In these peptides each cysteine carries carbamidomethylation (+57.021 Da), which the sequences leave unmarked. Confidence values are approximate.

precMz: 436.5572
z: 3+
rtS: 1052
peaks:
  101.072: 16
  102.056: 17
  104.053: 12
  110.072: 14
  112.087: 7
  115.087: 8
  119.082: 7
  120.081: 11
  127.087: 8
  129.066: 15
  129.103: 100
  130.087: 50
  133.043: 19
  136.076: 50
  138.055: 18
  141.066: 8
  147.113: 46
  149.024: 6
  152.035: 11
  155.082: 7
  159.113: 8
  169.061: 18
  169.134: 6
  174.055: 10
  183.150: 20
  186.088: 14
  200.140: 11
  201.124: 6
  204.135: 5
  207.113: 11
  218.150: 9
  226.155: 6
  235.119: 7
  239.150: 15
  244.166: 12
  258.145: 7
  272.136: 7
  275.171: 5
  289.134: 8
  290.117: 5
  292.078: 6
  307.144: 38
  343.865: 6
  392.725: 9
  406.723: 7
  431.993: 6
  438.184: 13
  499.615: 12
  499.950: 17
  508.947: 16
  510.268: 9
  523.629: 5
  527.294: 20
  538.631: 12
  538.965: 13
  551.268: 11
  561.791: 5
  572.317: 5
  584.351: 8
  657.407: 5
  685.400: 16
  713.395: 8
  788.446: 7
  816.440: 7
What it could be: {"GQTQRSVLMCK": "very high, 99%"}
Mods: only the fixed ones | Formula: C52H94N18O17S2 | Precursor mass error: +0.9 ppm | Matched intensity: 41% | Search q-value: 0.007
Assignments: 147.113 y1, 307.144 y2, 438.184 y3, 551.268 y4, 561.791 y9++, 186.088 b2, 129.103 y1-H2O, 130.087 y1-NH3, 289.134 y2-H2O, 290.117 y2-NH3, 169.061 b2-NH3, 101.072 immonium Q, 104.053 immonium M, 112.087 immonium R-NH3, 133.043 immonium C(cam)

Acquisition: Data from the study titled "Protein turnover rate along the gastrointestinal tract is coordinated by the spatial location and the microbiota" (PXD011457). The sample was sourced from Mus musculus. Sample conditions: fraction: SAX fraction pH 11. Proteolytic enzyme: trypsin. Peptides were fragmented with HCD.